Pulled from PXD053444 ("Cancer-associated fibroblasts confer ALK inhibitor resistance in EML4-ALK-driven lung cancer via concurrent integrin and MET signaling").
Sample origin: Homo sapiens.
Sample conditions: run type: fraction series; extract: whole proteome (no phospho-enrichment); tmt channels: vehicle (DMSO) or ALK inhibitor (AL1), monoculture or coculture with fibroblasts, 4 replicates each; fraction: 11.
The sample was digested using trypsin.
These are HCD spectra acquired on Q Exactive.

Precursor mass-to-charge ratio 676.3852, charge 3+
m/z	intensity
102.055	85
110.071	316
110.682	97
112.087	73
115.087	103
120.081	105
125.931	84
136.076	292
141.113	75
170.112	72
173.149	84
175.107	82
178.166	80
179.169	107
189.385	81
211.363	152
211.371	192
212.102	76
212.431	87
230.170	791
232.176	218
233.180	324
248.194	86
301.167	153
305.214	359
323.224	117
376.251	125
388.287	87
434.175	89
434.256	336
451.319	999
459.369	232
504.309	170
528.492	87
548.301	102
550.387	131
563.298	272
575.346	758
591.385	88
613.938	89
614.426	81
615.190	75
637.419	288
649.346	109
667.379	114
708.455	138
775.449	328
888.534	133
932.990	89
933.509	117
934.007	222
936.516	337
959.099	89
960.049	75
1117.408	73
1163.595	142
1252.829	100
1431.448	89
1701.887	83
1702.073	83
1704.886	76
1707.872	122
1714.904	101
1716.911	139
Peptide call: (+304.21)-EEIVIC(+57.02)DRASVK(+304.21)
Estimated confidence: 99%
Runners-up: none in contention
Monoisotopic mass: 2026.1378 Da; Precursor mass error: -2.0 ppm; Share of listed intensity explained: 31%; Bonds covered: 9 of 11; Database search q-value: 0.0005; Protein: Ubiquilin-4 (UBQLN4, Q9NRR5); Residues: 24-35; Species: Homo sapiens; Neutral mass: 2026.134 Da; Residues the ladder does not order: I3-V4, C6-D7
Peak annotations: y(1) at 451.32 | whole tag at 305.21 | b(1) at 434.26 | b(4) at 775.45 | y(3) at 637.42 | b(2) at 563.30 | b(7) at 1163.60 | y(4) at 708.46 | b(5) at 888.53 | y(2) at 550.39 | y(9)-H2O^2+ at 667.38 | E immonium at 102.06 | R-NH3 immonium at 112.09